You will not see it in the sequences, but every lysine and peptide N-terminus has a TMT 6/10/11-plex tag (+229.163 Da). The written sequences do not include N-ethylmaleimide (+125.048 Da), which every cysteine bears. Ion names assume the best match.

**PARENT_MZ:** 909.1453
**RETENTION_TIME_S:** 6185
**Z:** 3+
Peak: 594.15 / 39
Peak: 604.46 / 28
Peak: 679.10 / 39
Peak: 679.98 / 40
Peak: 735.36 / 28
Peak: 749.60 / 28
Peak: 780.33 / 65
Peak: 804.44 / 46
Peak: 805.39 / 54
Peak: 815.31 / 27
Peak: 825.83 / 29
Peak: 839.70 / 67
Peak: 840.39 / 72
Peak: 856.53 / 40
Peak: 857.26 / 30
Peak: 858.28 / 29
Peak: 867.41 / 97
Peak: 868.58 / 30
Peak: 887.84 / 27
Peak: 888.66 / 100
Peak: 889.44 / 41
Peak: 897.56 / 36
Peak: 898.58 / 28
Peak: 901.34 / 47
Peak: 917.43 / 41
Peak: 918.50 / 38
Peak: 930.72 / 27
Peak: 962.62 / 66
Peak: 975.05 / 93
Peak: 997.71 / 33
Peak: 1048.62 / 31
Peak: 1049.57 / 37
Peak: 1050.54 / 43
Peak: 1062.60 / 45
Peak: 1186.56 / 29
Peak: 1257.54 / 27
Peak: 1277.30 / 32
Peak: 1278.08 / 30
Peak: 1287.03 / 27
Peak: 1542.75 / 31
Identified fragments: [(604.46, "y2"), (679.10, "b11++"), (735.36, "b12++"), (804.44, "y4"), (815.31, "b5"), (839.70, "b14++"), (917.43, "y5"), (1048.62, "y6")]
Putative peptide: DLNENLAATQGLAHMIAECK
Match probability: 90%
PTMs: only the fixed ones | Formula: C111[13C]8H195N29[15N]2O37S2 | Precursor mass error: +5.9 ppm | Matched intensity: 18% | Cleavages seen: 7 of 19 | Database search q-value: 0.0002 | Protein match: Rho GTPase-activating protein 7 (Dlc1, Q9R0Z9) | Residues: 826-845 | Taxon: Mus musculus | Observed mass: 2724.414 Da

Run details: Organism(s): Mus musculus. The protein sample was treated with trypsin for digestion. Peptides were fragmented with CID and the spectra were recorded on LTQ Orbitrap Velos. The fragment scans are low resolution (about ±0.5 m/z).